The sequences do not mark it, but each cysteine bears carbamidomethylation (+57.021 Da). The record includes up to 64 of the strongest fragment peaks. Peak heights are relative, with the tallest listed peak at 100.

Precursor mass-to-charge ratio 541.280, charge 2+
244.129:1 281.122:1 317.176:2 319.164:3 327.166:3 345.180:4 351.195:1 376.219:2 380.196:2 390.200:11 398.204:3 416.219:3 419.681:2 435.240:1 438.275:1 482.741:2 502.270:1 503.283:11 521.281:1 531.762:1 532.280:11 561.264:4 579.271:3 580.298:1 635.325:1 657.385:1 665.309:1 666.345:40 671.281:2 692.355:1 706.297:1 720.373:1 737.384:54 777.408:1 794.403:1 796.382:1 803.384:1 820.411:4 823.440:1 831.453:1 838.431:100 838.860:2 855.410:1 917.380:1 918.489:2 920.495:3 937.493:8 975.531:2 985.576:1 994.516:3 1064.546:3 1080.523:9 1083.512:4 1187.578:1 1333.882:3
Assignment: SGVTAYLADGK
Match probability: 99%
PTMs: none
Monoisotopic mass: 1080.5451 Da
Intensity explained: 80%
Termini: one end was not made by the enzyme
Peaks accounted for:
m/z 244.129: b3
m/z 319.164: y3
m/z 327.166: b4-H2O
m/z 345.180: b4
m/z 390.200: y4
m/z 398.204: b5-H2O
m/z 416.219: b5
m/z 503.283: y5
m/z 532.280: prec-H2O(2+)
m/z 561.264: b6-H2O
m/z 579.271: b6
m/z 666.345: y6
m/z 692.355: b7
m/z 737.384: y7
m/z 820.411: y8-H2O
m/z 838.431: y8
m/z 937.493: y9
m/z 994.516: y10

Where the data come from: This one is from Phytophthora nicotianae. Sample details: material: zoospore cell body membrane fraction; time: zoospore stage; medium: V8 liquid medium, then 2% water agar for 7 days, zoospores released in water; extract: membrane-enriched (Mem-PER), SDS-PAGE gel band in-gel tryptic digest. Protein digestion was performed with trypsin. Instrument of acquisition: timsTOF Pro.